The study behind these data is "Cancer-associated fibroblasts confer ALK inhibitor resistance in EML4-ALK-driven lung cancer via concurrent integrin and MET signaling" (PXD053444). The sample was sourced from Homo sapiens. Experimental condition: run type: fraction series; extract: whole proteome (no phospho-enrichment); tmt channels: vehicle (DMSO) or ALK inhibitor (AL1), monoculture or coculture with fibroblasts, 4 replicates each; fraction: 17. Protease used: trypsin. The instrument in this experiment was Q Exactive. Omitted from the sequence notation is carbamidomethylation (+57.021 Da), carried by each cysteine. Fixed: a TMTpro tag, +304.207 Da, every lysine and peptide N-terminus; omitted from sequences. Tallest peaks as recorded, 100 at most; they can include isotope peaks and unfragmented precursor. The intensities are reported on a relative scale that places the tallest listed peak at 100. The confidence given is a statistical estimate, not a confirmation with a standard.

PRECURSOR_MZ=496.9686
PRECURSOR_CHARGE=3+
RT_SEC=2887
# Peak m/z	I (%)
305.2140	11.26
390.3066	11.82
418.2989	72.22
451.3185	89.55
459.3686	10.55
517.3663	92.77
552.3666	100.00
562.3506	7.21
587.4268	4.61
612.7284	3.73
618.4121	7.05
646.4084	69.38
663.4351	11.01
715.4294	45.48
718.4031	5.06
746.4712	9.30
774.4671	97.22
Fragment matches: 305.21 [cleaved tag]; 390.31 [a1]; 418.30 [b1]; 451.32 [y1]; 517.37 [b2]; 552.37 [y2]; 618.41 [a3]; 646.41 [b3]; 715.43 [y3]; 746.47 [a4]; 774.47 [b4]
First choice: LVEQYTK
Confidence: 0.99
Chemical formula: C56[13C]14H115N11[15N]4O19
Calculated monoisotopic mass: 1487.8845 Da
Mass error: -0.3 ppm
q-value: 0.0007
Protein: Splicing factor 3A subunit 1 (SF3A1, Q15459)
Location: 211-217
Taxon: Homo sapiens
Measured neutral mass: 1487.884 Da
Order not fixed by the main ion series: none